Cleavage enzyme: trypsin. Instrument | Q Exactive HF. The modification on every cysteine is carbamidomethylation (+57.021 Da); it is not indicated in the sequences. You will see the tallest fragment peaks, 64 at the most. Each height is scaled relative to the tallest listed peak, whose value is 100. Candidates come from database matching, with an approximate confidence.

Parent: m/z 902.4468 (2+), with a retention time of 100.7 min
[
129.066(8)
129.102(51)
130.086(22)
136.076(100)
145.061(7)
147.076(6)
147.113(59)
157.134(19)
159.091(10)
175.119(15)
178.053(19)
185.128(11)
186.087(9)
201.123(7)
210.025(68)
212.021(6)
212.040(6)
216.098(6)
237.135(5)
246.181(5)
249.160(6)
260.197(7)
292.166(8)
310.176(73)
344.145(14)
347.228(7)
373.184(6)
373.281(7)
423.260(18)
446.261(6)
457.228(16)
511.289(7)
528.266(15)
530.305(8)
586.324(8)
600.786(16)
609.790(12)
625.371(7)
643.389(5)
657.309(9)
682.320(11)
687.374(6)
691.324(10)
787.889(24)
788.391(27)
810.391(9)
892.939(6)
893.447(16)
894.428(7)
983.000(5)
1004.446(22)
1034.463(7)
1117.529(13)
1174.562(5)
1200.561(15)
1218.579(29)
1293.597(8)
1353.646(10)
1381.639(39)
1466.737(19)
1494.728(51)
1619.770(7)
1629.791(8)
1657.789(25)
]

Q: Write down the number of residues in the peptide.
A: It has 15 residues.

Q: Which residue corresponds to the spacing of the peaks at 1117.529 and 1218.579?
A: Here the gap is 101.050, a match for threonine (T) with its residue mass of 101.048.

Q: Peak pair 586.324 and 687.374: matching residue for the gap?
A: The gap is 101.050, which matches threonine (T), residue mass 101.048.

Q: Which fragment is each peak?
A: {"y1": 147.113, "y2": 310.176, "y3": 423.260, "y4": 586.324, "y5": 687.374, "y13": 1619.770, "y13^2": 810.391, "b2": 185.128, "b9": 1004.446, "b10": 1117.529, "b11": 1218.579, "b11^2": 609.790, "b12": 1381.639, "b12^2": 691.324, "b13": 1494.728, "b14": 1657.789, "y1-H2O": 129.102, "y1-NH3": 130.086, "y2-H2O": 292.166, "b11-H2O": 1200.561, "b11-H2O^2": 600.786, "b12-H2O^2": 682.320, "a2": 157.134, "a12": 1353.646, "a13": 1466.737, "a14": 1629.791, "prec-H2O^2": 893.447, "int. IS": 201.123, "immonium Y": 136.076}

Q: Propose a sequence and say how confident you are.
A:
- AISSNMREDITYLYK - fairly high

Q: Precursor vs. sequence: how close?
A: The mass error is -4.6 ppm, as the calculated m/z is 902.4509.

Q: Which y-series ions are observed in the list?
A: y1, y2, y3, y4, y5 and y13.

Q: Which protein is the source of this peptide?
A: Protein-glutamine gamma-glutamyltransferase K (TGM1, P22735), residues 531 to 545.

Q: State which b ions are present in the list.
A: b2, b9, b10, b11, b12, b13 and b14.